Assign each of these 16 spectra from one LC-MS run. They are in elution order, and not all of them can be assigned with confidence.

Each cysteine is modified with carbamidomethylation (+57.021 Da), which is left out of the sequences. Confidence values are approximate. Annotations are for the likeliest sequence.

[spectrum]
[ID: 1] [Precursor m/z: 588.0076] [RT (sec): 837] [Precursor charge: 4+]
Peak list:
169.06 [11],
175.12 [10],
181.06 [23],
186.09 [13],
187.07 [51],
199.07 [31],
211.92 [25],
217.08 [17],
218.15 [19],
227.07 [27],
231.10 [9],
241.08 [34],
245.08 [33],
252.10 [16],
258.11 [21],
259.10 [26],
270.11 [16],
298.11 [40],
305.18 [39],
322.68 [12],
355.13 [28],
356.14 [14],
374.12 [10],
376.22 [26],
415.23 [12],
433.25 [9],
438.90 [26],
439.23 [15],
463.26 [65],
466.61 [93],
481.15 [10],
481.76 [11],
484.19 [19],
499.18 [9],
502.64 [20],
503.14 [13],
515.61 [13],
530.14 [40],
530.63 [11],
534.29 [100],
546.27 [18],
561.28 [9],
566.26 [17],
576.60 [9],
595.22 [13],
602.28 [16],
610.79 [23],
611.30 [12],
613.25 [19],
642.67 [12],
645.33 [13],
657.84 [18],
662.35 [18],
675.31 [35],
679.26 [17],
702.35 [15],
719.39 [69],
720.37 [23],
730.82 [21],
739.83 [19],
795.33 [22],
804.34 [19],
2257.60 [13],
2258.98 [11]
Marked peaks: {"y11 2+": 675.31, "y10 2+": 610.79, "y12-H2O 2+": 730.82, "y12 2+": 739.83, "y13 2+": 804.34, "b6": 613.25, "y9 2+": 546.27, "y10-NH3 2+": 602.28, "y7-H2O 2+": 415.23}
Likeliest peptide: AGPEEEEEEEEEDEEGEKKK
Match confidence: strong
Close rivals: n/a
PTMs: none
Calculated mass: 2347.9663 Da
Precursor error: +14.9 ppm
Bond coverage: 6 of 19

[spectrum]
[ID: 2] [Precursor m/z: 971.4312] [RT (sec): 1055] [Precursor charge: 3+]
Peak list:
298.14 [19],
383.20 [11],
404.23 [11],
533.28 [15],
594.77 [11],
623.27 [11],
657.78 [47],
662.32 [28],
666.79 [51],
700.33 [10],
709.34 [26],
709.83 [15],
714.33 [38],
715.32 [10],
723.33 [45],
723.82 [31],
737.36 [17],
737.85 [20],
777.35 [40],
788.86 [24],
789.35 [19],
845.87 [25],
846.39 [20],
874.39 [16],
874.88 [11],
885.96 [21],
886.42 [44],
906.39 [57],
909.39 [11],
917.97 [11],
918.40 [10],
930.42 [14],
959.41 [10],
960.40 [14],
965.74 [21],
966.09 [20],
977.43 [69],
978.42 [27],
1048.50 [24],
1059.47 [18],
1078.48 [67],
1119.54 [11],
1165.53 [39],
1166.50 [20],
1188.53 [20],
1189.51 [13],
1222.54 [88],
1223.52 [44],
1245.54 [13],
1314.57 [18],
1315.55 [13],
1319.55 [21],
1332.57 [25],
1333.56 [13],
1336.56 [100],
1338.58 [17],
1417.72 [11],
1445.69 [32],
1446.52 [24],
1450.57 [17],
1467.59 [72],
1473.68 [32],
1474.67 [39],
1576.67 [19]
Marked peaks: {"y12": 1336.56, "y11": 1222.54, "y13": 1467.59, "y8": 977.43, "y9": 1078.48, "y7": 906.39, "b11 2+": 666.79, "b11-H2O 2+": 657.78, "b12 2+": 723.33, "y6": 777.35, "y10": 1165.53, "b12-H2O 2+": 714.33, "y5": 662.32, "b11": 1332.57, "b14 2+": 845.87, "b13 2+": 788.86, "y12-NH3": 1319.55, "p-NH3 3+": 965.74, "b9": 1188.53, "b11-H2O": 1314.57, "b8": 1059.47, "y13-NH3": 1450.57, "b15 2+": 874.39, "y4": 533.28, "b7": 930.42, "y8-NH3": 960.40, "b10": 1245.54, "b11-NH3": 1315.55, "b10 2+": 623.27, "b9 2+": 594.77, "y3": 404.23, "b16-NH3 2+": 909.39, "y17-H2O 2+": 918.40, "y8-H2O": 959.41}
Likeliest peptide: KREEEEEEEGSIMNGSTAEDEEQTR
Match confidence: very strong
Close rivals: n/a
PTMs: none
Calculated mass: 2911.2261 Da
Precursor error: +15.7 ppm
Bond coverage: 16 of 24

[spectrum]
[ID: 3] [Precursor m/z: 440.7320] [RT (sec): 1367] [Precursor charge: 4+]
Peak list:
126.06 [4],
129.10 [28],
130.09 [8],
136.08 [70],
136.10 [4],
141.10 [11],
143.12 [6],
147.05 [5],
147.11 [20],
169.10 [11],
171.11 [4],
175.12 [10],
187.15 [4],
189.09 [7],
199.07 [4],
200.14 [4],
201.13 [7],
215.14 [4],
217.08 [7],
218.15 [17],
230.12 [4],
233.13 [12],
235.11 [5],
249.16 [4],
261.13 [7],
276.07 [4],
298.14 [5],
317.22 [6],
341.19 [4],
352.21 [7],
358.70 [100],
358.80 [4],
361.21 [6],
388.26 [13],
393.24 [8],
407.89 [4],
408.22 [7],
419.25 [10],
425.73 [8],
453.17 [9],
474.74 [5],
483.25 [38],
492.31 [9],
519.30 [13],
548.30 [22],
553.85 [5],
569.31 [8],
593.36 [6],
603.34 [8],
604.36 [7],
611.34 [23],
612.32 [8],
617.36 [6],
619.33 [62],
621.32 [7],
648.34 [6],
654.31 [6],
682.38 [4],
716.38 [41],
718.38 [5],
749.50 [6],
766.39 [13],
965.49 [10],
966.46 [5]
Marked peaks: {"b8 2+": 483.25, "y1-H2O": 129.10, "y1": 147.11, "y2": 218.15, "y4": 388.26, "y5": 519.30, "b8": 965.49, "b4": 492.31, "b7 2+": 425.73, "b3": 393.24, "y1-NH3": 130.09, "y2-NH3": 201.13, "b6-H2O 2+": 352.21, "b6 2+": 361.21, "b5": 593.36, "y3": 317.22, "y6": 648.34, "b8-NH3 2+": 474.74, "y2-H2O": 200.14}
Likeliest peptide: RVHVTQEDFEMAVAK
Match confidence: very strong
Close rivals: n/a
PTMs: none
Calculated mass: 1758.8723 Da
Precursor error: +15.1 ppm
Bond coverage: 12 of 14

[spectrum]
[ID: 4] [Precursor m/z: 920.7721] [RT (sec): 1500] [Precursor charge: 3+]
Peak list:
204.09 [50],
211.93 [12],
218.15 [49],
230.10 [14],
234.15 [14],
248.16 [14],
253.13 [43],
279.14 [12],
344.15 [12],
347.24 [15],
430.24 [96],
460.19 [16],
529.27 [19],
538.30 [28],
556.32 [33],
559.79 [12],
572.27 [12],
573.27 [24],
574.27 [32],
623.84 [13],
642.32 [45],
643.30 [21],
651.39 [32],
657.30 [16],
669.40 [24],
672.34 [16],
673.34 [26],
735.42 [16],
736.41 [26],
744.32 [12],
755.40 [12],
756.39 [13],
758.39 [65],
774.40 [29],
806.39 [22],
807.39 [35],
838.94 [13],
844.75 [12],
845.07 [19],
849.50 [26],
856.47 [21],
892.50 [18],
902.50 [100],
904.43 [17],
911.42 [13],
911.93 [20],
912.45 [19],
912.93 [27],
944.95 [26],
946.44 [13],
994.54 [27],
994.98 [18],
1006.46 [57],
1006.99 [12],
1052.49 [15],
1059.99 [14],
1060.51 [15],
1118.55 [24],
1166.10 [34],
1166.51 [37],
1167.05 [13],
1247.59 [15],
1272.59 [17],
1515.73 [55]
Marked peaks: {"y4": 430.24, "y2": 218.15, "y6": 642.32, "y13 2+": 774.40, "y16 2+": 944.95, "y10": 1118.55, "y21 3+": 806.39, "y12-H2O 2+": 672.34, "b18 2+": 1059.99, "y11 2+": 623.84, "b7": 744.32, "y7": 755.40, "y10 2+": 559.79, "b3": 344.15}
Likeliest peptide: IDDPTDSKPEDWDKPEHIPDPDAK
Match confidence: strong
Close rivals: n/a
PTMs: none
Calculated mass: 2759.2562 Da
Precursor error: +13.8 ppm
Bond coverage: 10 of 23

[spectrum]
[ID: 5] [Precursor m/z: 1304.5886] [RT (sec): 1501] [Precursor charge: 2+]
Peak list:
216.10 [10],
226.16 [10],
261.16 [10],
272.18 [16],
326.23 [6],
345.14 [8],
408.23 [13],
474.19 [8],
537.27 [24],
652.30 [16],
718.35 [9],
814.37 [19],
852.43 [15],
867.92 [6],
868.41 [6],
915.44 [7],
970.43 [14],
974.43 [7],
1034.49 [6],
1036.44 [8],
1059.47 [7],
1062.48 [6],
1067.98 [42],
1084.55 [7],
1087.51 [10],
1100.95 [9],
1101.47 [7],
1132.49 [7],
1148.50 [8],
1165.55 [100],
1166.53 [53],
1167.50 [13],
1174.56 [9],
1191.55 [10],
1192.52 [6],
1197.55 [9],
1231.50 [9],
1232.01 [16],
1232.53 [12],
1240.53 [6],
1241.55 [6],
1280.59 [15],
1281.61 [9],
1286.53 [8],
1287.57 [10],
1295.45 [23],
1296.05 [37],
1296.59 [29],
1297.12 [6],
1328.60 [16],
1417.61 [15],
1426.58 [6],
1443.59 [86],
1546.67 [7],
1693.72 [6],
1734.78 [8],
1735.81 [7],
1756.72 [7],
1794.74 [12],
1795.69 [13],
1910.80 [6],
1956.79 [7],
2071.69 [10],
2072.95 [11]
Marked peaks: {"y10": 1165.55, "b12": 1443.59, "y18 2+": 1067.98, "p-NH3 2+": 1296.05, "y4": 537.27, "b7": 814.37, "b11": 1328.60, "y5": 652.30, "y12": 1417.61, "y11": 1280.59, "y7": 852.43, "b17-NH3 2+": 970.43, "y3": 408.23, "b10": 1191.55, "y2": 261.16, "b2": 216.10, "b21 2+": 1231.50, "b19 2+": 1100.95, "int PKDTFE": 718.35, "b18 2+": 1036.44, "b3": 345.14, "y10-NH3": 1148.50, "b4": 474.19, "y13": 1546.67, "y19 2+": 1132.49, "y18-NH3 2+": 1059.47, "b15": 1756.72, "b9": 1062.48, "y14": 1693.72, "b12-NH3": 1426.58}
Likeliest peptide: SQEEPKDTFEHDPSESIDEFNK
Match confidence: very strong
Close rivals: n/a
PTMs: none
Calculated mass: 2607.1249 Da
Precursor error: +14.5 ppm
Bond coverage: 15 of 21

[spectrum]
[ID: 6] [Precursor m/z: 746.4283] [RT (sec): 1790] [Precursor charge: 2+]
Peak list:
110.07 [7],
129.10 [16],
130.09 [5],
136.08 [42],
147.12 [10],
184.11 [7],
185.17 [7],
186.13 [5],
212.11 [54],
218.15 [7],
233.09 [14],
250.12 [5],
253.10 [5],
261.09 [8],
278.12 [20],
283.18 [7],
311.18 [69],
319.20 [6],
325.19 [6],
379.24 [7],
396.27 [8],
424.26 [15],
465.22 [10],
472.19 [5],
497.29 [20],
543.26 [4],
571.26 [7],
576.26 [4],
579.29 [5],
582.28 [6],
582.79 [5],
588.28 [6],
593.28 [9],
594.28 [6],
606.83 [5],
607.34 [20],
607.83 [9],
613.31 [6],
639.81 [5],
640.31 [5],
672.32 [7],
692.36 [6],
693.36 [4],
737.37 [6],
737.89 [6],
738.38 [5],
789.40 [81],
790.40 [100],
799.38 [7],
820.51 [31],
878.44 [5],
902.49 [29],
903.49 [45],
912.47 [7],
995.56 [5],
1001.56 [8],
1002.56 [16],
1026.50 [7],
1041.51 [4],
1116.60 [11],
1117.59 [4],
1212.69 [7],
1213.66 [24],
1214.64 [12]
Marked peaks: {"y7": 820.51, "y4": 497.29, "b2": 186.13, "b10": 995.56}
Likeliest peptide: GKDGSNLPILPPQR
Match confidence: weak
Close rivals: n/a
Another precursor seems to contribute: YNPNVLPVQCTGK [z=2] - y1 147.12, b2 278.12, y4 465.22, b5 588.28, y5 593.28, y7 789.40, y8 902.49, y9 1001.56

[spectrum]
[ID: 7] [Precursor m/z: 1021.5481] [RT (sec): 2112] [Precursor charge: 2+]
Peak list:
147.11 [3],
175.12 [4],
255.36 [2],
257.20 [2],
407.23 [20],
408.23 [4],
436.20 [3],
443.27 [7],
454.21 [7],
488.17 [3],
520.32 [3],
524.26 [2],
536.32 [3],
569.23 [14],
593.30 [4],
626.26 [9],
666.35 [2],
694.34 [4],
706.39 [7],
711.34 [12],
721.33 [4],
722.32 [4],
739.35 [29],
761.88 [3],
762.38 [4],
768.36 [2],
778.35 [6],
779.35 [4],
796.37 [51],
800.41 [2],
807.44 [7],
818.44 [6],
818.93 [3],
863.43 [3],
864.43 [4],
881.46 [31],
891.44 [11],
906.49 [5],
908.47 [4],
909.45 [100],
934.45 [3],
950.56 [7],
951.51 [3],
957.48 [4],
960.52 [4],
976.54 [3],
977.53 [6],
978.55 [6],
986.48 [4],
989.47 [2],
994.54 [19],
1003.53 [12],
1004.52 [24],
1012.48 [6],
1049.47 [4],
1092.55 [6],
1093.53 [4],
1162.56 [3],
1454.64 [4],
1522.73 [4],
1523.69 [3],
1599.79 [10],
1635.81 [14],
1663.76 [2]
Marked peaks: {"y3": 407.23, "b16": 1635.81, "y15": 1599.79, "y8": 950.56, "b4": 443.27, "b10": 977.53, "b11": 1092.55, "b16 2+": 818.44, "b9": 906.49, "b15 2+ 13C": 762.38, "y18 2+": 957.48, "b15": 1522.73, "y4": 520.32, "y1": 147.11, "b15 2+": 761.88, "y15 2+": 800.41, "b2": 257.20, "y5-NH3": 666.35}
Likeliest peptide: KKGEPGPPDADGPLYLPYK
Match confidence: strong
Close rivals: n/a
PTMs: none
Calculated mass: 2041.0520 Da
Precursor error: +14.5 ppm
Bond coverage: 9 of 18

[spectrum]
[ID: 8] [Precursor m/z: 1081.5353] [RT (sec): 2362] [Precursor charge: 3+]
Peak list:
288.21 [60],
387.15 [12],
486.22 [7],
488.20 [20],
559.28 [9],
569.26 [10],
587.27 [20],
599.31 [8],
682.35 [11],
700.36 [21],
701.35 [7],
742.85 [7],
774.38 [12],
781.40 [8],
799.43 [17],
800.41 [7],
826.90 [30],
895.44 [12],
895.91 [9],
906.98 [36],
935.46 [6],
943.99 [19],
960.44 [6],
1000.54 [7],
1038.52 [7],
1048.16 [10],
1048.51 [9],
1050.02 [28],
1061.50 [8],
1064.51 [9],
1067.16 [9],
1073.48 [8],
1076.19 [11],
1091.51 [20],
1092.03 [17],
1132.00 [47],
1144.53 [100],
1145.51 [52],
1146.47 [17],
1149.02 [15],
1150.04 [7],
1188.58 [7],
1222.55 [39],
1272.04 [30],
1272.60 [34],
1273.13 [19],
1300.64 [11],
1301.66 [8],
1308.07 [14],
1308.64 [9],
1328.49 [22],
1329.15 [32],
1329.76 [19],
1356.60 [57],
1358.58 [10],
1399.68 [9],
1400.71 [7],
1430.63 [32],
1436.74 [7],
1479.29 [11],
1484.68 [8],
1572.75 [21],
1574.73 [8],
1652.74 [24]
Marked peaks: {"y10": 1144.53, "y2": 288.21, "y12": 1356.60, "y21 2+": 1222.55, "y15 2+": 826.90, "b19 2+": 1050.02, "y15": 1652.74, "b7": 700.36, "b14-H2O": 1572.75, "b6": 587.27, "b5": 488.20, "y19 2+": 1091.51, "b17 2+": 943.99, "b8": 799.43, "y20 2+": 1149.02, "int PSSD": 387.15, "y16 2+": 895.44, "y6": 774.38, "b7-H2O": 682.35, "b6-H2O": 569.26, "a6": 559.28, "y13": 1484.68, "b8-H2O": 781.40, "b10": 1061.50, "int PSSDVL": 599.31, "int PSSDV": 486.22, "y13 2+": 742.85, "y8": 960.44, "b17-NH3 2+": 935.46}
Likeliest peptide: TPSSDVLVFDYTKHPAKPDPSGECNPDLR
Match confidence: strong
Close rivals: n/a
PTMs: only the fixed ones
Calculated mass: 3241.5350 Da
Precursor error: +15.1 ppm
Bond coverage: 14 of 28

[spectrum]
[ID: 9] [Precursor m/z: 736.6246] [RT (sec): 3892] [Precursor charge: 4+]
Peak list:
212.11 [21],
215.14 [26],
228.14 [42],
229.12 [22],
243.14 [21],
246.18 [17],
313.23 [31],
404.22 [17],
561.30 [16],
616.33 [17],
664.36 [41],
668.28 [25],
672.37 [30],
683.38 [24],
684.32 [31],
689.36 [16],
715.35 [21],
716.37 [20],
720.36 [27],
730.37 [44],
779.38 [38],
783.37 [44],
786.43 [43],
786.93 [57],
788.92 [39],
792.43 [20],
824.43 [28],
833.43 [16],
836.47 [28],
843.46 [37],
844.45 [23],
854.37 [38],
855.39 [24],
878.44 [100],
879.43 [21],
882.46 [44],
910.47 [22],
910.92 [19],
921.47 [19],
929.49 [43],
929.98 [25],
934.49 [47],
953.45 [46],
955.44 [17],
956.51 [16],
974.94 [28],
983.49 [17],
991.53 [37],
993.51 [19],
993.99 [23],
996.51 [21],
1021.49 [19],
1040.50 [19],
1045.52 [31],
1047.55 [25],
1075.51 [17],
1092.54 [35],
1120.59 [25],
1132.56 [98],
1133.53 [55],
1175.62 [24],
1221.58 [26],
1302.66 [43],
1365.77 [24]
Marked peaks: {"y14 2+": 788.92, "b6": 854.37, "b11 2+": 684.32, "y15 2+": 824.43, "b5": 668.28, "y12 2+": 683.38, "y2": 246.18}
Likeliest peptide: IHECQWVVEDAPNPDVLLSHKDDVK
Match confidence: strong
Close rivals: n/a
PTMs: only the fixed ones
Calculated mass: 2942.4233 Da
Precursor error: +15.6 ppm
Bond coverage: 6 of 24

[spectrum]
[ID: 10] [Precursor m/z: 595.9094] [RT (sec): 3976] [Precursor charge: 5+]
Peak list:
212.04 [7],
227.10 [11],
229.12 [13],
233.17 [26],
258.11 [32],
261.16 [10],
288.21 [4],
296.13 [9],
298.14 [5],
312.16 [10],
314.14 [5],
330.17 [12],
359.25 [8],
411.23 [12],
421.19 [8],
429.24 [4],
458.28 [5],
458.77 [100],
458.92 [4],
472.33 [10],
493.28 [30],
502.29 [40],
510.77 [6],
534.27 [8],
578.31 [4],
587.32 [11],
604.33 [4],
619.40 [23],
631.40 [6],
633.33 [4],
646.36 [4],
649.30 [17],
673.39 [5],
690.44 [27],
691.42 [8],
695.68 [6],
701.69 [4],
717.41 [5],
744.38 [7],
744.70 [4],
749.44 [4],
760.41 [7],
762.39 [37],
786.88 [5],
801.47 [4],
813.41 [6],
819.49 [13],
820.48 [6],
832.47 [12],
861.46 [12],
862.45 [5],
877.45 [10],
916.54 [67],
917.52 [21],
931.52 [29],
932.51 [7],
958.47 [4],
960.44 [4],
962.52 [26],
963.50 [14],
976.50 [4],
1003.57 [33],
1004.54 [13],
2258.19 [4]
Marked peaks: {"b10-NH3 2+": 587.32, "b6": 760.41, "y14 2+": 813.41, "b8 2+": 510.77, "y6": 673.39, "y8 2+": 458.28, "y18 3+": 701.69, "b5": 646.36}
Likeliest peptide: KFIQENIFGICPHMTEDNKDLIQGK
Match confidence: strong
Close rivals: n/a
PTMs: only the fixed ones
Calculated mass: 2974.4681 Da
Precursor error: +14.3 ppm
Bond coverage: 7 of 24

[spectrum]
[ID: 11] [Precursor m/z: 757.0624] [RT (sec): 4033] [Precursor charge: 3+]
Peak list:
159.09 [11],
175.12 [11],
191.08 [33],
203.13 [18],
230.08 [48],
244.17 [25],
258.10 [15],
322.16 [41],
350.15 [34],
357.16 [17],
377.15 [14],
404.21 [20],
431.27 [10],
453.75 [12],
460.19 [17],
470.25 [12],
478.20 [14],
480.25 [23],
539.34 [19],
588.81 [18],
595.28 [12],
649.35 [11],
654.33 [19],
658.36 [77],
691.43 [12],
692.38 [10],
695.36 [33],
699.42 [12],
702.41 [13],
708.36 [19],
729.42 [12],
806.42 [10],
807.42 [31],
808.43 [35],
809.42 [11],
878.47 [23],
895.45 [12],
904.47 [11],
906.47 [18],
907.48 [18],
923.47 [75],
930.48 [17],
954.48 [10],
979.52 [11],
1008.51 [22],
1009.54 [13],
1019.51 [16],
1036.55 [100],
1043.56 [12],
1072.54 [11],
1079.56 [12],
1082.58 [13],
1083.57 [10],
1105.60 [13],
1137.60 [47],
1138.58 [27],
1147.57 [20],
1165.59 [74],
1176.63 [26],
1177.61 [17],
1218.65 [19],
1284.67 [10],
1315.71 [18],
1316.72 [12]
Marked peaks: {"y13 2+": 658.36, "y2": 244.17, "y12": 1218.65, "y13": 1315.71, "y13-H2O 2+": 649.35, "b8": 954.48}
Likeliest peptide: LYTEGYQVPPGATYTAIEAPK
Match confidence: weak
Close rivals: n/a

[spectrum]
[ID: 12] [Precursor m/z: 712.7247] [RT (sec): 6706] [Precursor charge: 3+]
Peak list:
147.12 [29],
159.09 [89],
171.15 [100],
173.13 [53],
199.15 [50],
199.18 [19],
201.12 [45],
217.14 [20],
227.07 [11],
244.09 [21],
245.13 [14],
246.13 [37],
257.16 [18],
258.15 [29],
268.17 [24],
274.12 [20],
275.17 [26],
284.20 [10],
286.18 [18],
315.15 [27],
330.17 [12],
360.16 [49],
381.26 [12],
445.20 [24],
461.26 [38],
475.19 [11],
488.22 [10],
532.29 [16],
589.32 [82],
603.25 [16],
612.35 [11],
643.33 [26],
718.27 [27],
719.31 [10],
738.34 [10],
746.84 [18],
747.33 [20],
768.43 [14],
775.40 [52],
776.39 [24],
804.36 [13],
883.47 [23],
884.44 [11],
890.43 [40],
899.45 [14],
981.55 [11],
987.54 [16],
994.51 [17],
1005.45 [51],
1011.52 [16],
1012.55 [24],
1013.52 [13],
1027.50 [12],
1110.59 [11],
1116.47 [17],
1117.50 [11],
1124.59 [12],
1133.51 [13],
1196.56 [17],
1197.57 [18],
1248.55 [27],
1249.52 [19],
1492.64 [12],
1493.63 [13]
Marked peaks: {"a2": 201.12, "y1": 147.12, "b9": 1012.55, "y8": 883.47, "b9-H2O": 994.51, "y9": 1011.52, "b8": 899.45, "y7": 768.43, "y10": 1124.59, "y5": 612.35}
Likeliest peptide: DLQKELDGIIQDGVHNITK
Match confidence: strong
Close rivals: n/a
PTMs: none
Calculated mass: 2135.1222 Da
Precursor error: +14.0 ppm
Bond coverage: 7 of 18

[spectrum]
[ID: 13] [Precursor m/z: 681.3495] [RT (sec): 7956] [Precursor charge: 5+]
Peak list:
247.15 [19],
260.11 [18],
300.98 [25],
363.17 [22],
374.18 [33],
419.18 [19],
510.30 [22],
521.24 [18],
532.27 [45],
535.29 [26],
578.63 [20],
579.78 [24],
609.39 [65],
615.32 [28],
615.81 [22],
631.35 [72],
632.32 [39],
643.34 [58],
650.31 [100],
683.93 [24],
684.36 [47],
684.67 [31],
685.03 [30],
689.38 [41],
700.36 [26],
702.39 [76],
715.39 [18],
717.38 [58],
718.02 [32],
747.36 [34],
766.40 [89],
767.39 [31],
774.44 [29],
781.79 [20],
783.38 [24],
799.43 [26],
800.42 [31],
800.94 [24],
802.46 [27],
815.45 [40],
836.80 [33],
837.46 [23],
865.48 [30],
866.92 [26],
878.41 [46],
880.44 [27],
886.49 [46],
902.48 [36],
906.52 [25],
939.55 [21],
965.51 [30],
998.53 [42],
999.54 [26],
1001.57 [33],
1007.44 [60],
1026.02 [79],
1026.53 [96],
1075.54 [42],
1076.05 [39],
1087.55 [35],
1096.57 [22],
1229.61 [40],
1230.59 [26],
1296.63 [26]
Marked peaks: {"b5": 650.31, "y19 3+": 766.40, "y17 2+": 1026.02, "b8": 1007.44, "y18 3+": 717.38, "y17 3+": 684.36, "b7": 878.41, "y8": 998.53, "y15-NH3 2+": 902.48, "b6": 747.36, "b6 2+": 374.18, "y5": 700.36, "y20 3+": 799.43, "y14-H2O 2+": 837.46}
Likeliest peptide: KFMQDPMEVFVDDETKLTLHGLQQYYVK
Match confidence: strong
Close rivals: n/a
PTMs: none
Calculated mass: 3401.6676 Da
Precursor error: +12.8 ppm
Bond coverage: 9 of 27
Another precursor seems to contribute: LPFTALGSGQDAALAVLEDR [z=3] - y4 532.27, y5 631.35, y6 702.39, b11 1087.55

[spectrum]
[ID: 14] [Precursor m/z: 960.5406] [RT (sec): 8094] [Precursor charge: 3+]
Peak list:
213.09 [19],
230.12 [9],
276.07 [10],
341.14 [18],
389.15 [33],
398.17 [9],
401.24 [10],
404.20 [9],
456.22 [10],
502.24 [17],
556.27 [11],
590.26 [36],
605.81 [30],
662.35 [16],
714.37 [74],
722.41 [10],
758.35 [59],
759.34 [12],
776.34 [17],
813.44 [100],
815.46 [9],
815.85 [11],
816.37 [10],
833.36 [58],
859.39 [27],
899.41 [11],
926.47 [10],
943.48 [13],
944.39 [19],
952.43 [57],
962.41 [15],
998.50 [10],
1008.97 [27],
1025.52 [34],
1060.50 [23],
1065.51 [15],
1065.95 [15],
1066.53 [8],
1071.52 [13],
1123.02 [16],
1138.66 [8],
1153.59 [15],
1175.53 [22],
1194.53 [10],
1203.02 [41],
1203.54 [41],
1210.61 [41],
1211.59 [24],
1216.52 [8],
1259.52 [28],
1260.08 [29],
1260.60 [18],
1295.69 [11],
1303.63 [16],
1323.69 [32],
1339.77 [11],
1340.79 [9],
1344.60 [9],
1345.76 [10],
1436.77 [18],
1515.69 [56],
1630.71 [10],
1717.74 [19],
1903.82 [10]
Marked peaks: {"b12": 1323.69, "b13": 1436.77, "b12 2+": 662.35, "a12": 1295.69, "y13 2+": 722.41, "y8": 926.47}
Likeliest peptide: EKEQHVALVTSTLPPLPLPPMLPEDK
Match confidence: weak
Close rivals: n/a
Another precursor seems to contribute: IMRPTDVPDQGLLCDLLWSDPDKDVQGWGENDR [z=4] - y13 1515.69, y14 1630.71, y15 1717.74, y16 1903.82

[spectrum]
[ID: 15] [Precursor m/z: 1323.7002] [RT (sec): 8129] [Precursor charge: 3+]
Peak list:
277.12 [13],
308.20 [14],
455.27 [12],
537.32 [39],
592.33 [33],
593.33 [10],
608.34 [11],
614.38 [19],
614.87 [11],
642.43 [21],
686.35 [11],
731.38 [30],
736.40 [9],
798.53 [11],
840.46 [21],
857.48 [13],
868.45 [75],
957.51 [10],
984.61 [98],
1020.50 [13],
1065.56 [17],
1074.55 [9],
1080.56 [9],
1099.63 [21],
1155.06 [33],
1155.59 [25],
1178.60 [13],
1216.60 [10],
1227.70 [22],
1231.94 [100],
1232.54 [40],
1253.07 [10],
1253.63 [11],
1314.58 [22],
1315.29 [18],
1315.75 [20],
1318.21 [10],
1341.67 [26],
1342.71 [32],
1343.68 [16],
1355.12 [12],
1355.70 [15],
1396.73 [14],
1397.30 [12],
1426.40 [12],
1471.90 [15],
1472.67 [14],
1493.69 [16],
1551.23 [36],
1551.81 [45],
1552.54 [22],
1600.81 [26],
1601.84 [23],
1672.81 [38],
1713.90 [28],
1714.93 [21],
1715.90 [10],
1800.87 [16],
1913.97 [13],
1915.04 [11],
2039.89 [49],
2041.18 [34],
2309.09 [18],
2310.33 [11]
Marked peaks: {"y8": 984.61, "b7": 868.45, "int PPLFH": 592.33, "b6": 731.38, "y14": 1713.90, "y13": 1600.81, "b11": 1341.67, "y6": 642.43, "y9": 1099.63, "y10 2+": 614.38, "y14 2+": 857.48, "b10": 1178.60, "b2": 277.12, "int PPLF": 455.27, "y7": 798.53, "y16 2+": 957.51, "y12 2+": 736.40}
Likeliest peptide: FEPPLFHPNVYPSGTVCLSILEEDKDWRPAITIK
Match confidence: strong
Close rivals: n/a
PTMs: only the fixed ones
Calculated mass: 3968.0182 Da
Precursor error: +15.2 ppm
Bond coverage: 14 of 33

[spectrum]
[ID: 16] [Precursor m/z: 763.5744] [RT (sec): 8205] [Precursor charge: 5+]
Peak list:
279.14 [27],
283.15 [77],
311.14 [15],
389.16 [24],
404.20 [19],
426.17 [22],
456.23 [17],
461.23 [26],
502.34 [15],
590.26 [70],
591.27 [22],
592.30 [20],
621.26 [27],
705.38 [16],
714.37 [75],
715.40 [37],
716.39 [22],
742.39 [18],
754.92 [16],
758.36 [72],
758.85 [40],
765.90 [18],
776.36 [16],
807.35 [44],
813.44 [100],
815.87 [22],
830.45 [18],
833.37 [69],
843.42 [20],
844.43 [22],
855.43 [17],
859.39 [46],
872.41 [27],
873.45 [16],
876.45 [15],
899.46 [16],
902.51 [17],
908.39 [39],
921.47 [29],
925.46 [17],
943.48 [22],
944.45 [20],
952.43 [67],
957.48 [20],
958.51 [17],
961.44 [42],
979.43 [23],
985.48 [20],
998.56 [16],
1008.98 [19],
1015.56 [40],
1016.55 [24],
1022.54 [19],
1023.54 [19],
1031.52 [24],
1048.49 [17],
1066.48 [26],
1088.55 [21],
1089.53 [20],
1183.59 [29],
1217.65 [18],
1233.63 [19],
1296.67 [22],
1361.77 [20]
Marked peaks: {"b7": 813.44, "b6": 714.37, "y13 2+": 758.36, "y5": 590.26, "y7": 833.37, "y16 2+": 952.43, "y15 2+": 859.39, "y14-NH3 2+": 807.35, "y8": 961.44, "b11": 1183.59, "b12": 1296.67, "y14 2+": 815.87, "b11 2+": 592.30, "y3": 404.20, "y17 2+": 1008.98, "y6": 776.36, "b13 2+": 705.38, "b16 2+": 899.46}
Likeliest peptide: IMRPTDVPDTGLLCDLLWSDPDKDVQGWGENDR
Match confidence: strong
Close rivals: n/a
PTMs: only the fixed ones
Calculated mass: 3812.7774 Da
Precursor error: +15.2 ppm
Bond coverage: 15 of 32

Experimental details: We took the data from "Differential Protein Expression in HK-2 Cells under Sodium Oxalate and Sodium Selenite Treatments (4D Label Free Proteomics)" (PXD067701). Organism: Homo sapiens. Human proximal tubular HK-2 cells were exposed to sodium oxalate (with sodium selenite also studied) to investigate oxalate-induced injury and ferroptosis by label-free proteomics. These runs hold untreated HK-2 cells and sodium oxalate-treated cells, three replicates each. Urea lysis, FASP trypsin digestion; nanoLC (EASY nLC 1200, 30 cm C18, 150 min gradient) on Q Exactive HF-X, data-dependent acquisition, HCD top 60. The sample: strain: HK-2; material: cells. Digestion was done with trypsin. Peptide fragmentation: HCD.